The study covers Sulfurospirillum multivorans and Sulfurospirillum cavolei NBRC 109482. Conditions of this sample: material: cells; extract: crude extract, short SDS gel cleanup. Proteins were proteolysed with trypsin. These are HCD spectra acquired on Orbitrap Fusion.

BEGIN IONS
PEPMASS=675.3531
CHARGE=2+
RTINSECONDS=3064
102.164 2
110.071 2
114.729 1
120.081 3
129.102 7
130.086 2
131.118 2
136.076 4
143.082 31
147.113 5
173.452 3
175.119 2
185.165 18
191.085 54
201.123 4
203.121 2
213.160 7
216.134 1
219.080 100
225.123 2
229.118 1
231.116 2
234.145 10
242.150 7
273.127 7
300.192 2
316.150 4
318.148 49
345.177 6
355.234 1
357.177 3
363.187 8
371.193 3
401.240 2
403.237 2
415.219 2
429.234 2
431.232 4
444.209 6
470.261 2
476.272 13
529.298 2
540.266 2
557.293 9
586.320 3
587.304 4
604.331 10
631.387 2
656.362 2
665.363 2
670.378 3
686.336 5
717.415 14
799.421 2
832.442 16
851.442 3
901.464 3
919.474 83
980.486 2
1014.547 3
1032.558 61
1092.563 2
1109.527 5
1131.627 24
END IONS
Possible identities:
1. SMVISDIQLESK [almost certain, 99%]
Calculated mass: 1348.6908 Da
Explained intensity: 85%
Bonds covered: 10 of 11
Observed mass: 1348.692 Da
Peak labels: y1 = 147.113; y2 = 234.145; y3 = 363.187; y4 = 476.272; y5 = 604.331; y6 = 717.415; y7 = 832.442; y8 = 919.474; y9 = 1032.558; y10 = 1131.627; b2 = 219.080; b3 = 318.148; b4 = 431.232; y1-H2O = 129.102; y1-NH3 = 130.086; y2-H2O = 216.134; y3-H2O = 345.177; y5-H2O = 586.320; y5-NH3 = 587.304; y8-H2O = 901.464; y9-H2O = 1014.547; a2 = 191.085; a4 = 403.237; internal VI-CO = 185.165; internal IS = 201.123; internal MV-CO = 203.121; internal VI = 213.160; internal DI = 229.118; internal MV = 231.116; internal IQ = 242.150; internal VIS = 300.192; internal ISD = 316.150; internal IQL = 355.234; internal DIQ = 357.177; internal QLE = 371.193; internal VISD = 415.219; internal ISDI = 429.234; internal SDIQ = 444.209; internal DIQL = 470.261